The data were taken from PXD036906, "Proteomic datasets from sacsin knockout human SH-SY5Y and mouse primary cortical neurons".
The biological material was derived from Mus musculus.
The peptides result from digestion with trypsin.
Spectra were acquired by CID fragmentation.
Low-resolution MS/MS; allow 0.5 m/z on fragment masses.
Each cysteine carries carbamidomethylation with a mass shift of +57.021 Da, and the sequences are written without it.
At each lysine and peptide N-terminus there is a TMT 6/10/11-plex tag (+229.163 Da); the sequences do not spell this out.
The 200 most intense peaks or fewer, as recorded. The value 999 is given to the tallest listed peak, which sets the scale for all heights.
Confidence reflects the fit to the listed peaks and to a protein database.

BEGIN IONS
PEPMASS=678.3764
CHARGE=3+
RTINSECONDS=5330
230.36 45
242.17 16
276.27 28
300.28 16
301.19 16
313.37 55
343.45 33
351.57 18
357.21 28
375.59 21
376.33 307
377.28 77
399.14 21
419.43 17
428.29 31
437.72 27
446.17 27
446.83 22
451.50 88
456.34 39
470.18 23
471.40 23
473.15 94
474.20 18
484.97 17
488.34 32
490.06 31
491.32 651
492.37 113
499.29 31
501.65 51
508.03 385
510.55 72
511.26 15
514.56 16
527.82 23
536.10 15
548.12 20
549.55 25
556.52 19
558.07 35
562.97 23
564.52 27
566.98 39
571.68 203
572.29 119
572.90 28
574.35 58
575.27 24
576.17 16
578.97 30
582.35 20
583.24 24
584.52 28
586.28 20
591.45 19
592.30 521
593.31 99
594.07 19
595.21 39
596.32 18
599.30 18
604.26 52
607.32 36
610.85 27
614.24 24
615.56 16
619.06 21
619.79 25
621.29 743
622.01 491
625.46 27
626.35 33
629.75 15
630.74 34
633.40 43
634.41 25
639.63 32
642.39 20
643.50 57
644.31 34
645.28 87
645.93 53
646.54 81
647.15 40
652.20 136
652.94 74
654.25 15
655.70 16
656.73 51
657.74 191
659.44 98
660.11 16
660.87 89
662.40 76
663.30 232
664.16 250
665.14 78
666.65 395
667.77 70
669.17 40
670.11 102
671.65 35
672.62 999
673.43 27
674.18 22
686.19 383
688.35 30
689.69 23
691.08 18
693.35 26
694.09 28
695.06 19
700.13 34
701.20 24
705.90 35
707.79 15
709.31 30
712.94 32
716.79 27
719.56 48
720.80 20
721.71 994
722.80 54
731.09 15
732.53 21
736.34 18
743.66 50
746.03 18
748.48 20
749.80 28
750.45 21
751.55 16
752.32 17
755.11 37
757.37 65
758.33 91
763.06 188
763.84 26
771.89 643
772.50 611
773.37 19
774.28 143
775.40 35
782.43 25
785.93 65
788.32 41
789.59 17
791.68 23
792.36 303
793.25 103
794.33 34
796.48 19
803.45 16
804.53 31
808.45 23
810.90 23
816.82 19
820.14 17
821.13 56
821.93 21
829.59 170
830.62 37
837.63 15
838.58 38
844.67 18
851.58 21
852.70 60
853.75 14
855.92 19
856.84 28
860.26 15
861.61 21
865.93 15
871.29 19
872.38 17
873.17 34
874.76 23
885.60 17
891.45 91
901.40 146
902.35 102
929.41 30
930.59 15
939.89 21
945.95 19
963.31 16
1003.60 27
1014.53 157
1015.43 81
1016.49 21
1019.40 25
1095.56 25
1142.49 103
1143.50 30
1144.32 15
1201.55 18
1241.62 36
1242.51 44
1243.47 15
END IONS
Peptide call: EVNSEIIQVEATDK (confidence 99%)
Mods: only the fixed ones
Formula: C82[13C]8H151N19[15N]2O31
Calculated mass: 2032.1094 Da
Precursor error: -1.0 ppm
Share of listed intensity explained: 53%
Cleavages seen: 11 of 13
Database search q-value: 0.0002
From protein: FAT atypical cadherin 1 (Fat1, A0A1L1SQU7)
Taxon: Mus musculus
Interpreted peaks: 376.33 y1; 491.32 y2; 592.30 y3; 663.30 y4; 792.36 y5; 891.45 y6; 572.29 b3; 659.44 b4; 788.32 b5; 901.40 b6; 1014.53 b7; 508.03 b7^2+; 1142.49 b8; 571.68 b8^2+; 1241.62 b9; 621.29 b9^2+; 686.19 b10^2+; 721.71 b11^2+; 771.89 b12^2+; 645.28 y4-H2O; 763.06 b12-H2O^2+; 829.59 b13^2+ or y13-NH3^2+; 672.62 p-H2O^3+; 377.28 y1 isotope; 492.37 y2 isotope; 593.31 y3 isotope; 793.25 y5 isotope; 902.35 b6 isotope; 1015.43 b7 isotope; 1143.50 b8 isotope